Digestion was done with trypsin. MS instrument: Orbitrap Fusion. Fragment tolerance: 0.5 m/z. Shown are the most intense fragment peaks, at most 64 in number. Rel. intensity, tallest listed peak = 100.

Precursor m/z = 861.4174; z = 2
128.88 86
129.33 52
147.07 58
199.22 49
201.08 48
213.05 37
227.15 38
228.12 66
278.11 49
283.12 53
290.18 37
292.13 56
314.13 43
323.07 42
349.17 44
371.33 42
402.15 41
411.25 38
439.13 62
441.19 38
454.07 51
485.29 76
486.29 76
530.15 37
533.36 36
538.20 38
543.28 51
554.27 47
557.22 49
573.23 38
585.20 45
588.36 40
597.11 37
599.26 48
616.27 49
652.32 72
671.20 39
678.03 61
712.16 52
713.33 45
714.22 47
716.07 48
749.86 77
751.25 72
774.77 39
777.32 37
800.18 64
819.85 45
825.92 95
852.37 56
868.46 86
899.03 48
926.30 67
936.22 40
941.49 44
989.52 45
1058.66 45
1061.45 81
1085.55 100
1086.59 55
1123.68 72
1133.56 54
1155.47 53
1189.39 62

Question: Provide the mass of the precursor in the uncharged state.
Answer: 1720.820 Da, found by subtracting 1.00728 from the m/z and multiplying the difference by 2.

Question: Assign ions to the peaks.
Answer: b11+ at 1189.39 | y1+ at 147.07 | precursor-H2O++ at 852.37 | b6+ at 616.27 | y2+ at 278.11 | y3+ at 349.17 | b3+ at 371.33 | y7+ at 777.32 | y5+ at 533.36

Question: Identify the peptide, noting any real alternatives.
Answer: KLEASSDVDDELAAMK (confident)

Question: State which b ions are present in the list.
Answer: b3, b6 and b11.

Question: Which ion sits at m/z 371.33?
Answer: The peak at m/z 371.33 is the ion b3+, which here means the first 3 residues (KLE), charge 1+.

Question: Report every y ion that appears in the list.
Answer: y1, y2, y3, y5 and y7.